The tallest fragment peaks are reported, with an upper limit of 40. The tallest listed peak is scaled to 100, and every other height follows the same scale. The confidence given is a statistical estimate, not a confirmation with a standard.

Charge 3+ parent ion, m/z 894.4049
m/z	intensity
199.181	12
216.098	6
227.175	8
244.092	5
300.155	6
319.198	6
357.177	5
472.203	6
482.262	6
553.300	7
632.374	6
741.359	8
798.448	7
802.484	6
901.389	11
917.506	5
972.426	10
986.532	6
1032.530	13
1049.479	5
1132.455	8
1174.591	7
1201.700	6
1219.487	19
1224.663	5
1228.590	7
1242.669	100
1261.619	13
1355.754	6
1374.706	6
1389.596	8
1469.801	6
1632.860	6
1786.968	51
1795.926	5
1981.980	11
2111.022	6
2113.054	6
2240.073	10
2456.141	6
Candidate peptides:
- QSFTDVATGSLGQGLSC[+57.0215]AC[+57.0215]GMAYTAK (confidence 90%)
Modifications: carbamidomethylation on C17 and carbamidomethylation on C19
Calculated mass: 2680.1931 Da
Bond coverage: 10 of 25
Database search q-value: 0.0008
Protein's organism: Nematostella vectensis
Matched peaks: {"216.098": "b2+", "319.198": "y3+", "482.262": "y4+", "553.300": "y5+", "741.359": "y7+", "901.389": "y8+", "972.426": "y9+", "1132.455": "y10+", "1219.487": "y11+", "1389.596": "y13+"}

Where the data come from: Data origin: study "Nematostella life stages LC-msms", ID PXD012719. The analysed material came from Nematostella vectensis. Digestion was done with trypsin. The instrument was Q Exactive. Multiply charged fragments may be listed at their singly charged m/z, since the data were charge-deconvoluted.